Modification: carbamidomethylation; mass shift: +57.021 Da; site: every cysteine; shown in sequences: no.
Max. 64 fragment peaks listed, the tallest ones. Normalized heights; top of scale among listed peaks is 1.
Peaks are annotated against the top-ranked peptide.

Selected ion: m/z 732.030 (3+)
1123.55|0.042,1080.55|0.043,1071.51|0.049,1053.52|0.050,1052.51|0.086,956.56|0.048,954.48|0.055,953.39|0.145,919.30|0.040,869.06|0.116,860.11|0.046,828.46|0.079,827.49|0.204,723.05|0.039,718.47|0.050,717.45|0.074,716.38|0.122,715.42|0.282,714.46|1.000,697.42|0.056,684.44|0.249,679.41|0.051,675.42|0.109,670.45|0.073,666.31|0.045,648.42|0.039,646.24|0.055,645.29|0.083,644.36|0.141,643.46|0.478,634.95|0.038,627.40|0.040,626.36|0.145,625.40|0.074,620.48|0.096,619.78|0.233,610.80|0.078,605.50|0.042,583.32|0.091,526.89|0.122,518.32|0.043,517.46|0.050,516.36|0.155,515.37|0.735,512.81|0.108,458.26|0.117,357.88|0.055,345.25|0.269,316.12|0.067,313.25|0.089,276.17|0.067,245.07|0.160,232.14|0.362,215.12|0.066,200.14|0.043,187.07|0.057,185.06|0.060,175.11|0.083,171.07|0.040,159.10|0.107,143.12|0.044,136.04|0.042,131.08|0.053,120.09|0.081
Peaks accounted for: 175.11 (y1+); 232.14 (y2+); 345.25 (y3+); 458.26 (y4+); 515.37 (y5+); 643.46 (y6+); 714.46 (y7+); 357.88 (y7++); 827.49 (y8+); 956.56 (y9+); 1071.51 (y10+); 159.10 (b2+); 583.32 (b6+); 953.39 (b10+); 1052.51 (b11+); 526.89 (b11++); 1123.55 (b12+); 619.78 (b13++); 684.44 (b14++); 869.06 (b18++); 215.12 (y2-NH3+); 625.40 (y6-H2O+); 626.36 (y6-NH3+); 610.80 (b13-H2O++); 675.42 (b14-H2O++); 131.08 (a2+); 516.36 (y5+ 13C); 627.40 (y6-NH3+ 13C); 644.36 (y6+ 13C); 715.42 (y7+ 13C); 828.46 (y8+ 13C); 954.48 (b10+ 13C)
Best hit: SAETGHPASDVADEIAQGLIGR (prob. 0.99)
Formula: C91H148N28O35
Monoisotopic mass: 2193.0662 Da
Explained intensity: 75%
Backbone bonds with an ion: 14 of 21
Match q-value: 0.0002
Observed mass: 2193.068 Da
Order not shown by the fragments: S1-A2, E3-H6, P7-D10

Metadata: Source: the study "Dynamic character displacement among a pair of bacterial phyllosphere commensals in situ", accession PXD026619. The study covers Rhizobium sp. Leaf68 and Sphingomonas sp. Leaf257. Two leaf commensal bacteria, Sphingomonas Leaf257 and Rhizobium Leaf68, were recovered from Arabidopsis phyllosphere after mono- or co-colonization and their proteomes compared. Growth on agar served as a reference to in planta conditions. The aim was to test whether co-occurrence shifts proteome allocation. Protein digestion was performed with trypsin. The peptide ions were fragmented by HCD; the mass spectrometer was Orbitrap Fusion. Fragment tolerance: 0.5 m/z.